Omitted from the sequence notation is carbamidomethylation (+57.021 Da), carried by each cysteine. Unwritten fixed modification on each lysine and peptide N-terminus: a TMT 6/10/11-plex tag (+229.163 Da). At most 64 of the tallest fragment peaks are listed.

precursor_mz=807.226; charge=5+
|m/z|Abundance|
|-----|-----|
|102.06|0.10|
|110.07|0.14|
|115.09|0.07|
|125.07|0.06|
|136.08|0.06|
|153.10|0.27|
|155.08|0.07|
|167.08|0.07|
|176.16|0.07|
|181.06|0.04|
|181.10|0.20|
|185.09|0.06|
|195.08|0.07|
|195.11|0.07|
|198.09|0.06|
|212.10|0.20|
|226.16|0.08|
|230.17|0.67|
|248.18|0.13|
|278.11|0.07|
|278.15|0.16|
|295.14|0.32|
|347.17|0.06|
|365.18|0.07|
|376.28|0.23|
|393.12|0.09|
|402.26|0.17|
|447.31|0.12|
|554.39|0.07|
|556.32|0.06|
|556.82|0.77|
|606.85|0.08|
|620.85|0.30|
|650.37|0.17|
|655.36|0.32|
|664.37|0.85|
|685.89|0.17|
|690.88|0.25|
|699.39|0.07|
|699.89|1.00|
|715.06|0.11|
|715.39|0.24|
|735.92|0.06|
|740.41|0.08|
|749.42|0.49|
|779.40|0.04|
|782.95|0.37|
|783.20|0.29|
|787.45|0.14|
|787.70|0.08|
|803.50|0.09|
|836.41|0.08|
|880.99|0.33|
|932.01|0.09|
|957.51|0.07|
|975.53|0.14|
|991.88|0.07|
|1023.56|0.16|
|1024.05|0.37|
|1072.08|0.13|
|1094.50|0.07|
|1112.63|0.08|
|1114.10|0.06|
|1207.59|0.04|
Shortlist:
#1 EKSPPDQS[Phospho]AVPNTPPSTPVKLEEGDGCAK, 70%
#2 EKSPPDQSAVPNT[Phospho]PPSTPVKLEEGDGCAK, 25%
The doubt is over which residue is modified.
From protein: Alpha-adducin (Add1, F8WHZ9)
Residues: 629-657
Species: Mus musculus
Neutral mass: 4031.094 Da
Fragment ions under the best match:
m/z 376.28: y1 +K
m/z 447.31: y2 +A
m/z 664.37: y4 +GC
m/z 779.40: y5 +D
m/z 836.41: y6 +G
m/z 1094.50: y8 +EE
m/z 1207.59: y9 +L
m/z 880.99: y12++ +PVK
m/z 1023.56: y15++ +PST
m/z 1072.08: y16++ +P
m/z 715.06: y16+++
m/z 803.50: b3 +EKS
m/z 402.26: b3++
m/z 1112.63: b6 +PPD
m/z 556.82: b6++
m/z 620.85: b7++ +Q
m/z 1114.10: y17-NH3++
m/z 655.36: b8-H3PO4++
m/z 690.88: b9-H3PO4++
m/z 740.41: b10-H3PO4++
m/z 554.39: int. PVK
m/z 102.06: E immonium
m/z 230.17: cleaved tag
m/z 715.39: y16+++ iso1
m/z 1024.05: y15++ iso1

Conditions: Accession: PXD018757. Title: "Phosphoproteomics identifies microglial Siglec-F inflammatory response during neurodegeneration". Sample: Mus musculus. Sample details: method: TMT labelled, phosphopeptide enrichment, LC-MS/MS. The proteins underwent trypsin digestion. MS/MS fragmentation: HCD.